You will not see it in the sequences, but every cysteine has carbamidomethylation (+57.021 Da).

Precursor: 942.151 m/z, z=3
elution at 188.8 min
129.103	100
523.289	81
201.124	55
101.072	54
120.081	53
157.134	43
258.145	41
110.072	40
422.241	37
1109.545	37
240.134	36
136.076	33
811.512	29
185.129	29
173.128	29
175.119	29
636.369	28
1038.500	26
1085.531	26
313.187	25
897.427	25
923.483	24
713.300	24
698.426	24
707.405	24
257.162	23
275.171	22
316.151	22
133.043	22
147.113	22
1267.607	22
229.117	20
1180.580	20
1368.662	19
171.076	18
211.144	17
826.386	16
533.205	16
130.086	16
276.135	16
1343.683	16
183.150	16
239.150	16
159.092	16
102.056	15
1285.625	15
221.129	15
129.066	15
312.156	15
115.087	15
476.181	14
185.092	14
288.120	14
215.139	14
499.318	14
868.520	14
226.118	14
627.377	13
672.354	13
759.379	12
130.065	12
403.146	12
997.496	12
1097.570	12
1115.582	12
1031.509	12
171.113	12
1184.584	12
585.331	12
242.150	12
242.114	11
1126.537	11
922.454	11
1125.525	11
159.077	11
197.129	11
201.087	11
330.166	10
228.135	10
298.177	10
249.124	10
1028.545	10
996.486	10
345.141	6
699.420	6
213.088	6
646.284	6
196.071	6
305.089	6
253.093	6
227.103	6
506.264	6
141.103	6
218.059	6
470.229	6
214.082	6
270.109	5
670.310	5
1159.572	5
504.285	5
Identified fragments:
147.11  y1
275.17  y2
422.24  y3
523.29  y4
636.37  y5
707.41  y6
923.48  y8
1038.50  y9
1109.55  y10
1180.58  y11
1267.61  y12
1368.66  y13
185.13  b2
313.19  b3
585.33  b6
698.43  b7
811.51  b8
868.52  b9
1028.55  b10
1115.58  b11
1343.68  b13
672.35  b13++
129.10  y1-H2O
130.09  y1-NH3
257.16  y2-H2O
258.15  y2-NH3
506.26  y4-NH3
1097.57  b11-H2O
157.13  a2
270.11  int SEA-H2O
288.12  int SEA
305.09  int GCS
312.16  int DIT-H2O
316.15  int SID
330.17  int DIT
345.14  int SAAD
403.15  int ADSE
476.18  int CSID
101.07  imm Q
102.06  imm E
120.08  imm F
133.04  imm C(cam)
Peptide candidates:
1. ALQKGSLLGCSIDITSAADSEAITFQK [0.99]
Monoisotopic mass: 2823.4324 Da
Intensity explained: 55%
Backbone bonds with an ion: 21 of 26
Measured neutral mass: 2823.431 Da

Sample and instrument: Sample: Homo sapiens. Recorded for this sample: material: peripheral blood mononuclear cells; treatment: untreated control; extract: cytoplasmic proteins; method: LC-MS/MS, Q Exactive. Protease for the digest: trypsin. For these spectra the fragmentation method was HCD.